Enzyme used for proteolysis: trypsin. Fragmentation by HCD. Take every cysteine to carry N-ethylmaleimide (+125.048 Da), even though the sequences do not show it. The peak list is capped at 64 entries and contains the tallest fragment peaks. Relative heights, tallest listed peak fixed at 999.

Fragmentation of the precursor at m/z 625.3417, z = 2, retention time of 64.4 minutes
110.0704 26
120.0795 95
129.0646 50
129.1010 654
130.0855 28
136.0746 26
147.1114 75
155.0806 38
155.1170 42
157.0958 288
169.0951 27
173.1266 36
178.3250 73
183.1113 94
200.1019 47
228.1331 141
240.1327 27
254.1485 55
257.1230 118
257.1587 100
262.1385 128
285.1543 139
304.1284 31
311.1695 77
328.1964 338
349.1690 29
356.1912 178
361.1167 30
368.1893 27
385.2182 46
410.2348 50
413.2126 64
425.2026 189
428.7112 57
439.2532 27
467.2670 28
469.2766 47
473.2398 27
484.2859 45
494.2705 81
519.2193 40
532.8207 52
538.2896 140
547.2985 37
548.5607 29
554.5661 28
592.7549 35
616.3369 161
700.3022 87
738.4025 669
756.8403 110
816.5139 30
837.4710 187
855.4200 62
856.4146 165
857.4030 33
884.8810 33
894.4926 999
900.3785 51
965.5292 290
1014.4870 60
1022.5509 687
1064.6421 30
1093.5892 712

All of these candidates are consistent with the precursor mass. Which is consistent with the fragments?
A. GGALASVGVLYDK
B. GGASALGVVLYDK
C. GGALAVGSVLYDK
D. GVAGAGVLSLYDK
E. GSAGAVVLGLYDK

Answer: D (GVAGAGVLSLYDK). Matched b and y ion counts: 4 for A, 4 for B, 5 for C, 16 for D and 4 for E.

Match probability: 99%
Identified fragments:
y(1) 147.11
y(2) 262.14
y(3) 425.20
y(4) 538.29
y(6) 738.40
y(7) 837.47
y(8) 894.49
y(9) 965.53
y(10) 1022.55
y(11) 1093.59
y(11)(2+) 547.30
b(2) 157.10
b(3) 228.13
b(4) 285.15
b(5) 356.19
b(6) 413.21
y(1)-NH3 130.09
y(7)-H2O(2+) 410.23
b(7)-H2O 494.27
a(2) 129.10
a(4) 257.16
a(5) 328.20
a(6) 385.22
precursor-H2O(2+) 616.34
int. AG 129.06
int. AGA 200.10
int. AGAG 257.12
imm Y 136.07